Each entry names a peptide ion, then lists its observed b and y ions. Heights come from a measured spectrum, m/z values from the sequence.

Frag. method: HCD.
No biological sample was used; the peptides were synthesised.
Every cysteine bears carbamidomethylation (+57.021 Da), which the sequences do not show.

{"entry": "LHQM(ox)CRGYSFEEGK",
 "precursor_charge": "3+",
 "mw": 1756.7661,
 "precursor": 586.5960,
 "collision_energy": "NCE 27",
 "peaks": [[147.113, 0.053, "y1"], [204.134, 0.228, "y2"], [251.150, 0.579, "b2"], [333.177, 0.070, "y3"], [379.209, 0.070, "b3"], [526.244, 0.018, "b4"], [531.734, 0.035, "b8++"], [575.250, 0.140, "b9++"], [616.772, 0.053, "y10++"], [648.784, 0.035, "b10++"], [690.290, 0.123, "y11++"], [696.320, 0.035, "y6"], [713.306, 0.175, "b11++"], [754.319, 1.000, "y12++"], [777.827, 0.246, "b12++"], [806.338, 0.053, "b13++"], [822.848, 0.070, "y13++"]]}

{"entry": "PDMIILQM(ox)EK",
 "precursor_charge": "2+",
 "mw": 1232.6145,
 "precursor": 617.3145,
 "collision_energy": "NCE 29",
 "peaks": [[147.113, 0.070, "y1"], [213.087, 0.950, "b2"], [276.155, 0.030, "y2"], [344.127, 1.000, "b3"], [423.191, 0.190, "y3"], [457.212, 0.450, "b4"], [551.249, 0.210, "y4"], [570.296, 0.190, "b5"], [664.333, 0.600, "y5"], [683.380, 0.040, "b6"], [777.417, 0.960, "y6"], [890.502, 0.370, "y7"], [1021.542, 0.370, "y8"], [1136.569, 0.290, "y9"]]}

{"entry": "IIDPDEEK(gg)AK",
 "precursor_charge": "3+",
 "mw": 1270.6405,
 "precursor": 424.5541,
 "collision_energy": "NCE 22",
 "peaks": [[147.113, 0.090, "y1"], [218.150, 0.170, "y2"], [227.175, 0.230, "b2"], [342.202, 0.200, "b3"], [417.204, 0.040, "y6++"], [439.255, 0.060, "b4"], [460.288, 0.240, "y3"], [465.730, 1.000, "y7++"], [523.243, 0.980, "y8++"], [554.282, 0.140, "b5"], [579.786, 0.210, "y9++"], [589.330, 0.290, "y4"], [683.325, 0.110, "b6"], [718.373, 0.160, "y5"], [833.400, 0.120, "y6"], [930.453, 0.090, "y7"]]}

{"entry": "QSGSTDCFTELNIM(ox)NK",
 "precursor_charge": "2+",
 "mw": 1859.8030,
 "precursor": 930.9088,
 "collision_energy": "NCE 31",
 "peaks": [[147.113, 0.190, "y1"], [216.098, 0.340, "b2"], [261.156, 0.540, "y2"], [273.119, 0.110, "b3"], [360.151, 0.130, "b4"], [408.191, 1.000, "y3"], [521.275, 0.520, "y4"], [576.226, 0.220, "b6"], [635.318, 0.830, "y5"], [748.402, 0.620, "y6"], [877.445, 0.540, "y7"], [978.492, 0.870, "y8"], [1125.561, 0.490, "y9"], [1285.592, 0.350, "y10"], [1400.618, 0.300, "y11"], [1501.666, 0.120, "y12"], [1645.720, 0.060, "y14"]]}

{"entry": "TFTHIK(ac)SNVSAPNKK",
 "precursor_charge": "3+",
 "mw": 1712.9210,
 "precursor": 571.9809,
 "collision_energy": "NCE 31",
 "peaks": [[147.113, 0.060, "y1"], [243.655, 0.080, "y4++"], [249.123, 0.140, "b2"], [275.208, 0.100, "y2"], [279.174, 0.020, "y5++"], [322.690, 0.070, "y6++"], [350.171, 0.020, "b3"], [372.224, 0.030, "y7++"], [385.713, 0.100, "b6++"], [429.229, 0.060, "b7++"], [472.762, 0.020, "y9++"], [486.303, 0.620, "y4"], [487.230, 0.080, "b4"], [535.785, 0.150, "b9++"], [557.341, 0.330, "y5"], [557.814, 0.020, "y10++"], [579.301, 0.030, "b10++"], [600.314, 0.110, "b5"], [614.356, 0.020, "y11++"], [644.373, 1.000, "y6"], [682.886, 0.090, "y12++"], [733.410, 0.240, "y13++"], [743.441, 0.160, "y7"], [770.420, 0.220, "b6"], [857.452, 0.140, "b7"], [944.516, 0.070, "y9"], [971.495, 0.300, "b8"], [1070.563, 0.020, "b9"], [1114.621, 0.020, "y10"]]}

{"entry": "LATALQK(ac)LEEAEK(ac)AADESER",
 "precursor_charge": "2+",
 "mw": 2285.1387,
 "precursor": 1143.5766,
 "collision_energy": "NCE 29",
 "peaks": [[175.119, 0.160, "y1"], [185.128, 0.100, "b2"], [286.176, 0.190, "b3"], [304.162, 0.070, "y2"], [357.213, 0.310, "b4"], [391.194, 0.270, "y3"], [470.297, 0.210, "b5"], [520.236, 0.430, "y4"], [598.356, 0.180, "b6"], [635.263, 0.410, "y5"], [706.300, 0.570, "y6"], [768.461, 0.380, "b7"], [777.337, 0.770, "y7"], [826.449, 0.020, "b15++"], [844.902, 0.010, "y14++"], [881.545, 0.210, "b8"], [908.932, 0.040, "y15++"], [947.443, 0.560, "y8"], [965.474, 0.010, "y16++"], [1010.588, 0.120, "b9"], [1076.485, 0.590, "y9"], [1139.631, 0.110, "b10"], [1147.523, 0.690, "y10"], [1210.668, 0.060, "b11"], [1276.565, 0.640, "y11"], [1339.710, 0.040, "b12"], [1405.608, 1.000, "y12"], [1509.816, 0.020, "b13"], [1518.692, 0.790, "y13"], [1688.797, 0.400, "y14"], [1816.856, 0.180, "y15"], [1929.940, 0.050, "y16"]]}

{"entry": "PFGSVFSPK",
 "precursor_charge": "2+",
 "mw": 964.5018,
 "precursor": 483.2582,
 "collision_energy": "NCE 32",
 "peaks": [[147.113, 0.080, "y1"], [244.166, 0.510, "y2"], [245.128, 0.240, "b2"], [302.150, 0.080, "b3"], [331.198, 0.240, "y3"], [389.182, 0.050, "b4"], [434.732, 0.010, "y8++"], [478.266, 0.130, "y4"], [488.250, 0.030, "b5"], [577.334, 0.060, "y5"], [635.319, 0.020, "b6"], [664.366, 0.090, "y6"], [721.388, 1.000, "y7"], [868.456, 0.860, "y8"]]}

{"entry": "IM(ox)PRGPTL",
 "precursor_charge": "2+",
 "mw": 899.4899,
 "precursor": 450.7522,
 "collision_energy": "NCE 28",
 "peaks": [[132.102, 0.060, "y1"], [261.127, 0.090, "b2"], [320.692, 0.030, "y6++"], [385.205, 0.020, "b7++"], [394.210, 0.030, "y7++"], [640.378, 1.000, "y6"], [769.403, 0.030, "b7"], [787.413, 0.090, "y7"]]}

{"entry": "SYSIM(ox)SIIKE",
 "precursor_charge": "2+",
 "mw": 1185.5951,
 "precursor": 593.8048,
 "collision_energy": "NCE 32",
 "peaks": [[148.060, 0.100, "y1"], [251.103, 0.550, "b2"], [276.155, 0.780, "y2"], [338.135, 0.240, "b3"], [368.699, 0.030, "y6++"], [389.239, 0.300, "y3"], [425.241, 0.050, "y7++"], [451.219, 0.030, "b4"], [468.757, 0.020, "y8++"], [520.278, 0.110, "b9++"], [550.289, 0.020, "y9++"], [589.356, 0.290, "y5"], [598.254, 0.030, "b5"], [685.286, 0.020, "b6"], [736.391, 0.470, "y6"], [798.370, 0.010, "b7"], [849.475, 0.210, "y7"], [936.507, 1.000, "y8"], [1099.570, 0.020, "y9"]]}

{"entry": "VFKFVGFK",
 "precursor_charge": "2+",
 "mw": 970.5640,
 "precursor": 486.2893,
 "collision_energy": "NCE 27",
 "peaks": [[147.113, 0.990, "y1"], [247.144, 0.160, "b2"], [294.181, 0.400, "y2"], [351.203, 1.000, "y3"], [375.239, 0.160, "b3"], [450.271, 0.610, "y4"], [522.307, 0.130, "b4"], [597.340, 0.550, "y5"], [621.376, 0.100, "b5"], [678.397, 0.110, "b6"], [825.466, 0.180, "b7"]]}

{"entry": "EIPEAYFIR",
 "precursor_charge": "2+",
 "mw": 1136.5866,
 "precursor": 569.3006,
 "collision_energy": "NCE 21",
 "peaks": [[243.134, 0.070, "b2"], [435.271, 0.020, "y3"], [448.237, 1.000, "y7++"], [598.335, 0.020, "y4"], [669.372, 0.020, "y5"], [798.414, 0.010, "y6"], [895.467, 0.230, "y7"]]}